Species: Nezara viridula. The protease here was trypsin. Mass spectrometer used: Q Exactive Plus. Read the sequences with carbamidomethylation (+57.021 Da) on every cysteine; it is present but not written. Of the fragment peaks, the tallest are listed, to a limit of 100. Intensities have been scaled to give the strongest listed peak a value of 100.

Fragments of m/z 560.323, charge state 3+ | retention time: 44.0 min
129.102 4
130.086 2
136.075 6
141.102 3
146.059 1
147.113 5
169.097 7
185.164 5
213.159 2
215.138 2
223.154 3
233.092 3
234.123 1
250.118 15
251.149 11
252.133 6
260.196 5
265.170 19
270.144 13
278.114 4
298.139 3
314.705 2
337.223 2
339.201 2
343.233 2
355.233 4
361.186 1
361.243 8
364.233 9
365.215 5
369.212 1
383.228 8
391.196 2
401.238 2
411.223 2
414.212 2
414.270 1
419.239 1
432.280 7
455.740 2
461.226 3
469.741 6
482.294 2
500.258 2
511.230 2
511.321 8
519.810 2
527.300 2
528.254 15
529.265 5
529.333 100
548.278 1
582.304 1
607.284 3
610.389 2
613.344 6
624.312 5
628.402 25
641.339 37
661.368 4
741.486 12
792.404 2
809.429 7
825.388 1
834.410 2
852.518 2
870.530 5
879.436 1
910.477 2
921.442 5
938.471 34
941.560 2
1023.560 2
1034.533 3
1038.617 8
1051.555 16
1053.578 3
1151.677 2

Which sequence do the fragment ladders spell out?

Since the precursor at m/z 560.323 has charge 3+, its neutral mass is 1677.947 Da.

y ladder as read from the C-terminus, with water plus a proton (19.018) as the base:
y1 147.113: +128.095 = K
y2 260.196: +113.083 = L/I
y3 361.243: +101.047 = T
y4 432.280: +71.037 = A
y5 529.333: +97.053 = P
y6 628.402: +99.069 = V
y7 741.486: +113.084 = L/I
y8 870.530: +129.044 = E
y9 941.560: +71.030 = A
y10 1038.617: +97.057 = P
Difference between MH+ and the last y ion: 640.34 = a stretch that the mass alone does not identify

b series (read from the N-terminus; start 1.007, a proton):
b2 278.114: +277.107 = possibly N + Y
b3 391.196: +113.082 = L/I
b4 528.254: +137.058 = H
b5 641.339: +113.085 = L/I
b7 809.429: +168.090 = possibly A + P
b8 938.471: +129.042 = E
b9 1051.555: +113.084 = L/I

Partial sequence: [gap 277.107]LHLPAELVPATLK. Mass does not tell L from I, so L stands for either.

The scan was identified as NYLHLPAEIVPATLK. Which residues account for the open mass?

Gap 277.107 -> NY (277.106)
Calculated mass 1677.945 Da; observed 1677.947 Da.

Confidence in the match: firm, 99%
Explained peaks: y1-H2O = 129.10, y1-NH3 = 130.09, Imm-Y = 136.08, int. PA-CO = 141.10, y1 = 147.11, int. PA = 169.10, int. IV-CO = 185.16, int. IV = 213.16, int. TL = 215.14, int. LH-CO = 223.15, a2 = 250.12, int. LH = 251.15, int. PAT-H2O = 252.13, y2 = 260.20, y5^2+ = 265.17, int. PAT = 270.14, b2 = 278.11, int. PAE = 298.14, y6^2+ = 314.71, y3-H2O = 343.23, b6-NH3^2+ = 361.19, y3 = 361.24, int. LHL = 364.23, int. VPAT = 369.21, int. PATL = 383.23, b3 = 391.20, int. LPAE = 411.22, int. YLH = 414.21, y4-H2O = 414.27, int. HLPA = 419.24, y4 = 432.28, b8-NH3^2+ = 461.23, b8^2+ = 469.74, a4 = 500.26, b4-NH3 = 511.23, y5-H2O = 511.32, y10^2+ = 519.81, int. YLHL = 527.30, b4 = 528.25, y5 = 529.33, y6-H2O = 610.39, a5 = 613.34, b5-NH3 = 624.31, y6 = 628.40, b5 = 641.34, y7 = 741.49, b7-NH3 = 792.40, b7 = 809.43, y8-H2O = 852.52, y8 = 870.53, a8 = 910.48, b8-NH3 = 921.44, b8 = 938.47, y9 = 941.56, a9 = 1023.56, b9-NH3 = 1034.53, y10 = 1038.62, b9 = 1051.56